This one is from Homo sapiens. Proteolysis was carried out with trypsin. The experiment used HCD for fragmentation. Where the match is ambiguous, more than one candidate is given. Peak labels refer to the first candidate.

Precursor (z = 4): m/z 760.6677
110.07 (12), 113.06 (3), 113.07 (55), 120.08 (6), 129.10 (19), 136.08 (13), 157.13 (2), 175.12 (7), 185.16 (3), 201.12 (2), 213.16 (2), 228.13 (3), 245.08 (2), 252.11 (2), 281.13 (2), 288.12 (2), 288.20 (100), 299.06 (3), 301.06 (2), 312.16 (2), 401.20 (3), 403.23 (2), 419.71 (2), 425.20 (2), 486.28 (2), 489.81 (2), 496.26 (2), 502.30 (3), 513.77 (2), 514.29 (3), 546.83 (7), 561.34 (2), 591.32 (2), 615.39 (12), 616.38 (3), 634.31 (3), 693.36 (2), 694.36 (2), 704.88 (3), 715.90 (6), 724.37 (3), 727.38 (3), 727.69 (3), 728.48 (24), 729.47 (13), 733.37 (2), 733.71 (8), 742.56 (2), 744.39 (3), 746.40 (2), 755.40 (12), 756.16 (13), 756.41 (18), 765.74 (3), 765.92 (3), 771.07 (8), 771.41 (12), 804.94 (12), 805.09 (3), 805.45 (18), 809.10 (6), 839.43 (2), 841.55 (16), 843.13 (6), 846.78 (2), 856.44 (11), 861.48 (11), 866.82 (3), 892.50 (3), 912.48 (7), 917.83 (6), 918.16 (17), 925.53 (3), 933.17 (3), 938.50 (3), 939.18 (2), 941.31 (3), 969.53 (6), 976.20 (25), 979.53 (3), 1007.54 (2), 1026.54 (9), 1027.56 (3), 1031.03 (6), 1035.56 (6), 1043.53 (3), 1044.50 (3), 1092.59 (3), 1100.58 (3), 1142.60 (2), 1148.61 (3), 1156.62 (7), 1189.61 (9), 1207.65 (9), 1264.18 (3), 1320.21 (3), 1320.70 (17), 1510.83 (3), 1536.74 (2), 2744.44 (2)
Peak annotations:
110.07 imm(H)
136.08 imm(Y)
175.12 y1
185.16 int. IV-CO
201.12 int. LS
213.16 int. IV
252.11 int. NH
288.12 int. SEA
288.20 y2
401.20 int. LSEA
403.23 y3
425.20 b4-H2O
489.81 y8++
502.30 y4
546.83 y9++
615.39 y5
704.88 y13++
728.48 y6
733.71 b21+++
746.40 y14-H2O++
755.40 y14++
756.16 p-H2O++++
756.41 p-NH3++++
765.92 b14++
771.41 b22+++
804.94 y15++
805.45 y15++ 13C
809.10 b23+++
841.55 y7
846.78 b24+++
861.48 y16++
918.16 b26+++
925.53 y17++
938.50 y26+++
976.20 y27+++
1035.56 y19++
1156.62 y21++
Potential peptides:
1. [Acetyl]-ALSEALTELGYKIVTGGSDNHLILVDLR - high
Modified residues: acetylation on the N-terminus
Molecular formula: C135H223N35O44
Precursor error: +4.2 ppm
Share of listed intensity explained: 56%
Bonds covered: 18 of 27
Precursor neutral mass: 3038.642 Da